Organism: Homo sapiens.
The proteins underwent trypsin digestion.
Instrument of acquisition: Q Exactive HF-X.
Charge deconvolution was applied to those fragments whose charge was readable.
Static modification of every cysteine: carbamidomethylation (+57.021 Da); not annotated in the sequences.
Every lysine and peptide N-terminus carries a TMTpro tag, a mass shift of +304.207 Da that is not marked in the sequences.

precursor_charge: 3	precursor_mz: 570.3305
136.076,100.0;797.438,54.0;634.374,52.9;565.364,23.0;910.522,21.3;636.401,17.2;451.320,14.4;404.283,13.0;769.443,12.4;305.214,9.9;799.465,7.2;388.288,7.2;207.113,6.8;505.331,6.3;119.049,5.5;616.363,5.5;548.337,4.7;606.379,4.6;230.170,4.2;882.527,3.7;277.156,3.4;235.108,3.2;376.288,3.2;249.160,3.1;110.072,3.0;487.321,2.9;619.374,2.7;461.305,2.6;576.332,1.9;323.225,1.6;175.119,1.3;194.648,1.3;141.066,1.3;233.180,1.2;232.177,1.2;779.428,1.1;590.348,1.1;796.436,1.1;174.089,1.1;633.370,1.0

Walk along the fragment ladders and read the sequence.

The neutral mass is 1707.970 Da for the 3+ precursor at m/z 570.3305.

We read the y series from the C-terminus, starting from water plus a proton (19.018):
y1 451.320: +432.302 = K(+304.21)
y2 565.364: +114.044 = N
y3 636.401: +71.037 = A
y4 799.465: +163.064 = Y
MH+ exceeds the last y ion by 909.51, corresponding to a gap, left open

The b ions, taken from the N-terminus, build up from a proton (1.007):
b1 404.283: +403.276 = V with the terminal +304.21
b2 505.331: +101.048 = T
b3 634.374: +129.043 = E
b4 797.438: +163.064 = Y
b5 910.522: +113.084 = L/I

The sequence assigned to this spectrum is VTEYLYANK, and its computed mass is 1707.969 Da. Caveat: nothing in these steps tells L from I.

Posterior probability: 99%
Peak annotations:
136.076  imm. Y
207.113  internal YA-CO
235.108  internal YA
249.160  internal YL-CO
277.156  internal YL
305.214  whole tag
376.288  a1+
404.283  b1+
451.320  y1+
487.321  b2-H2O+
505.331  b2+
548.337  y2-NH3+
565.364  y2+
606.379  a3+
616.363  b3-H2O+
619.374  y3-NH3+
634.374  b3+
636.401  y3+
769.443  a4+
779.428  b4-H2O+
797.438  b4+
799.465  y4+
882.527  a5+
910.522  b5+